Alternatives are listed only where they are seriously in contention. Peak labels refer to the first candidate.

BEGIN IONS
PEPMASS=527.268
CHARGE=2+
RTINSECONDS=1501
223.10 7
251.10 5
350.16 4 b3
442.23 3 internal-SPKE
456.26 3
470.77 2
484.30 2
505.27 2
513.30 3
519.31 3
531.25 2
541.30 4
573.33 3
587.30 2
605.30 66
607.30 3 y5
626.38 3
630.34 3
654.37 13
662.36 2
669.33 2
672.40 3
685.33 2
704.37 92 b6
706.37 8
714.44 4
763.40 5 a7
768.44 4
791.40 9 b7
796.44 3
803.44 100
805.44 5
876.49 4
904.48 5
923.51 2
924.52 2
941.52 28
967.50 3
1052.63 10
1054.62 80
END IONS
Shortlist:
- YVSPKESPF (prob. 0.65)
- YSVPKESPF (prob. 0.05)
Measured neutral mass: 1052.521 Da

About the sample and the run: The origin of the sample is Homo sapiens. The peptides were measured without protease digestion. Note that the instrument was Bruker Daltonics timsTOF series.